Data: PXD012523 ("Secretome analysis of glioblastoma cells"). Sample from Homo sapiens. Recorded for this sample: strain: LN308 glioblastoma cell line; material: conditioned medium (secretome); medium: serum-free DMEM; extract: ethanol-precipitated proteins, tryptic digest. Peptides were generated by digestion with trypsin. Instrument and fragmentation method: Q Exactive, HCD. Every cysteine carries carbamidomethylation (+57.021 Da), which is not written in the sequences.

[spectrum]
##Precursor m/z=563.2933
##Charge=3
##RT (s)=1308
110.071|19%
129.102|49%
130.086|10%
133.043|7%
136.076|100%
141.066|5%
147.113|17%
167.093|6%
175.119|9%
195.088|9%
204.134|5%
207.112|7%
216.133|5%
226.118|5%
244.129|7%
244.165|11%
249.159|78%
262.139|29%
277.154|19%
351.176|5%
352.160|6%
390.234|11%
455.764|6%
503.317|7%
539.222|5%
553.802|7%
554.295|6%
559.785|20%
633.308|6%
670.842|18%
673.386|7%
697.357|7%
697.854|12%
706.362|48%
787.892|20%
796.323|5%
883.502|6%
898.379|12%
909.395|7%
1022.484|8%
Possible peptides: {"LYASENHQEILKDK": "high, 99%"}
Calculated monoisotopic mass: 1686.8577 Da
Precursor mass error: +0.2 ppm
Explained intensity: 74%
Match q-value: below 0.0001
Fragment matches:
136.08: imm(Y)
249.16: a2
129.10: y1-H2O
706.36: y12^2+
262.14: y2
787.89: y13^2+
277.15: b2
110.07: imm(H)
670.84: y11^2+
147.11: y1
697.85: y12-NH3^2+
390.23: y3
130.09: y1-NH3
503.32: y4
244.13: y2-H2O
697.36: y12-H2O^2+
553.80: y9-H2O^2+
554.30: y9-NH3^2+